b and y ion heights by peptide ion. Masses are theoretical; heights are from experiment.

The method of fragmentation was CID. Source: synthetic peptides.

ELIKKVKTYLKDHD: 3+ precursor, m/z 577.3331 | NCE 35
243.134 7 <b2>
356.218 3 <b3>
420.289 13 <b7²⁺>
446.214 7 <y7²⁺>
484.313 13 <b4>
510.261 7 <y8²⁺>
514.226 7 <y4>
559.796 100 <y9²⁺>
623.843 10 <y10²⁺>
687.891 13 <y11²⁺>
711.476 3 <b6>
730.448 7 <b12²⁺>
744.433 43 <y12²⁺>
839.571 3 <b7>
891.421 17 <y7>

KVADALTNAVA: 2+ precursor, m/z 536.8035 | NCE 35
189.123 2 <y2>
414.235 1 <b4>
442.745 26 <b9²⁺>
475.251 4 <y5>
485.272 3 <b5>
492.280 100 <b10²⁺>
598.356 5 <b6>
699.404 2 <b7>
813.446 1 <b8>
845.436 2 <y9>
884.484 20 <b9>
983.552 1 <b10>

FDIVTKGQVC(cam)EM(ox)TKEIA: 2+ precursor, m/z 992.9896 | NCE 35
376.187 7 <b3>
460.277 3 <y4>
475.255 4 <b4>
548.754 1 <y9²⁺>
561.324 3 <y5>
576.303 4 <b5>
704.398 5 <b6>
705.342 4 <y12²⁺>
708.360 5 <y6>
712.831 3 <b12²⁺>
755.866 5 <y13²⁺>
761.419 7 <b7>
763.355 3 <b13²⁺>
805.400 7 <y14²⁺>
827.402 8 <b14²⁺>
837.402 4 <y7>
861.942 18 <y15²⁺>
889.478 8 <b8>
891.924 48 <b15²⁺>
919.455 4 <y16²⁺>
948.466 100 <b16²⁺>
1096.501 5 <y9>
1148.577 4 <b10>
1224.560 3 <y10>
1277.620 5 <b11>
1281.581 16 <y11>
1409.676 5 <y12>
1424.655 4 <b12>
1510.724 7 <y13>
1525.703 3 <b13>